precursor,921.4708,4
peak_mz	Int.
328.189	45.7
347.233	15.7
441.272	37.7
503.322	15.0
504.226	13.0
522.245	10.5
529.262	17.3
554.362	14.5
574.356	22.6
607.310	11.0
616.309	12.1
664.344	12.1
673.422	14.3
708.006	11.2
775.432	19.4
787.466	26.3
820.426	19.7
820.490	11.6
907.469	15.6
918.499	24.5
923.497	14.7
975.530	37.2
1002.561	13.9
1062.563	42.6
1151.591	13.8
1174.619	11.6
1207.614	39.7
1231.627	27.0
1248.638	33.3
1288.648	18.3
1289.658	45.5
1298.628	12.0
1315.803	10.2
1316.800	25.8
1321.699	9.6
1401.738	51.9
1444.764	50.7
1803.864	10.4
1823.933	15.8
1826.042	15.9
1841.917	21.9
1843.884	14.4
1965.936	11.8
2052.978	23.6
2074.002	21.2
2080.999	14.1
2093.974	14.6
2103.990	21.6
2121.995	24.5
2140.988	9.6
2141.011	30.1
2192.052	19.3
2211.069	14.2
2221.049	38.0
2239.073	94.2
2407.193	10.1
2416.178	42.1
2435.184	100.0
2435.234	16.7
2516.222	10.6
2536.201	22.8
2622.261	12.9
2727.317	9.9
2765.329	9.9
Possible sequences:
1. LGVHPLSC[+71.0371]HGWVLGEHGDSSVPVWSGMNVAGVSLK [very likely]
Molecular formula: C164H252N46O47S2
Theoretical neutral mass: 3681.8184 Da
Error: +9.7 ppm
Explained intensity: 45%
Bond coverage: 12 of 34
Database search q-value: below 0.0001
Source protein: L-lactate dehydrogenase A chain (LDHA, P00338)
Organism: Homo sapiens
Labelled peaks:
- 347.233: y3
- 503.322: y5
- 574.356: y6
- 673.422: y7
- 787.466: y8
- 918.499: y9
- 975.530: y10
- 1062.563: y11
- 1248.638: y12
- 1444.764: y14
- 1965.936: b18
- 2052.978: b19
- 2239.073: b21
- 2435.184: b23
- 2765.329: b26
- 1231.627: y12-NH3
- 616.309: y12-NH3(2+)
- 2407.193: y24-H2O
- 2121.995: b20-H2O
- 2221.049: b21-H2O
- 2211.069: a21
- 1841.917: parent(2+)

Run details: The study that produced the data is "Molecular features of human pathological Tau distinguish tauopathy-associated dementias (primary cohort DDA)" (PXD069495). Sample origin: Homo sapiens. Sample details: material: cerebral cortex; clinical group: Alzheimer disease; extract: sarkosyl-insoluble fraction. Enzyme: trypsin. Mass spectrometer used: timsTOF Pro.